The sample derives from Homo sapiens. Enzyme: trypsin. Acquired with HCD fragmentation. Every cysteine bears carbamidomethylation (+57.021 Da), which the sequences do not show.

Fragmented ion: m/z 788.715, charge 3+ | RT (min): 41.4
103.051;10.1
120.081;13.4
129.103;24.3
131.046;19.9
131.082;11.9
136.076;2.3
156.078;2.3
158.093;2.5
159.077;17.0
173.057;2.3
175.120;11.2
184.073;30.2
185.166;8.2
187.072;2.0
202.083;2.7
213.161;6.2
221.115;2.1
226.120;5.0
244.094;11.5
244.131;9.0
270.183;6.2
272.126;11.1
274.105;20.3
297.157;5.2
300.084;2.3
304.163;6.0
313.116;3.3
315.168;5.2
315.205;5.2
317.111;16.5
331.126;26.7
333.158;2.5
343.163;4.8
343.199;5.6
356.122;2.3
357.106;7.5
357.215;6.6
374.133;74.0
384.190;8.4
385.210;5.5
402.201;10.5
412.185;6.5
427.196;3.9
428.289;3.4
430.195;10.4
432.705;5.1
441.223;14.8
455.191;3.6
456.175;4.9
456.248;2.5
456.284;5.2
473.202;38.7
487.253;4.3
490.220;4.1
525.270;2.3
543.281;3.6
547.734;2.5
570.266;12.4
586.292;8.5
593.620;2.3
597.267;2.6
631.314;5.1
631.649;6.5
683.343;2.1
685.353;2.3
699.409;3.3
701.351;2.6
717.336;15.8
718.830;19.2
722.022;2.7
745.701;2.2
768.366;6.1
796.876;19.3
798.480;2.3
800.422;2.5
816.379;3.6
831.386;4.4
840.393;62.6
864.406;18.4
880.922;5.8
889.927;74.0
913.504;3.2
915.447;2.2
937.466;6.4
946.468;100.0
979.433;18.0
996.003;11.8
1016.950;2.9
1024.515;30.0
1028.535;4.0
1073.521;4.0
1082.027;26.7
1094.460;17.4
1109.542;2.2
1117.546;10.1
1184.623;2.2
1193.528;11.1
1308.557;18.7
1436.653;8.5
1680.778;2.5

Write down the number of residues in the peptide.
A total of 21 residues.

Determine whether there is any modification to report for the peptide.
Yep: carbamylation on the N-terminus.

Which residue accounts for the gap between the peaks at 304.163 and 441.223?
Gap of 137.060 observed, consistent with residue mass 137.059 for histidine (H).

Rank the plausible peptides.
[Carbamyl]-SADGVIVSGVKDVDDFFEHER (0.99)

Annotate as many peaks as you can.
* 103.051 = a1+
* 120.081 = imm(F)
* 131.046 = b1+
* 158.093 = y1-NH3+
* 159.077 = internal AD-CO
* 173.057 = internal DG
* 175.120 = y1+
* 184.073 = b2-H2O+
* 185.166 = internal VI-CO
* 187.072 = internal AD
* 202.083 = b2+
* 213.161 = internal VI
* 221.115 = y3++
* 244.094 = internal ADG
* 244.131 = internal KD
* 270.183 = internal GVI
* 272.126 = internal DGV
* 304.163 = y2+
* 317.111 = b3+
* 343.163 = internal ADGV
* 343.199 = internal VKD
* 356.122 = b4-H2O+
* 357.215 = internal IVSG
* 374.133 = b4+
* 385.210 = internal DGVI
* 432.705 = y6++
* 441.223 = y3+
* 455.191 = b5-H2O+
* 473.202 = b5+
* 490.220 = y7++
* 547.734 = y8++
* 570.266 = y4+
* 586.292 = b6+
* 597.267 = y9++
* 683.343 = y18+++
* 685.353 = b7+
* 717.336 = y5+
* 718.830 = y11++
* 768.366 = y12++
* 796.876 = y13++
* 831.386 = y14-H2O++
* 840.393 = y14++
* 864.406 = y6+
* 880.922 = y15-H2O++
* 889.927 = y15++
* 937.466 = y16-H2O++
* 946.468 = y16++
* 979.433 = y7+
* 996.003 = y17++
* 1024.515 = y18++
* 1073.521 = y19-NH3++
* 1082.027 = y19++
* 1094.460 = y8+
* 1117.546 = y20++
* 1193.528 = y9+
* 1308.557 = y10+
* 1436.653 = y11+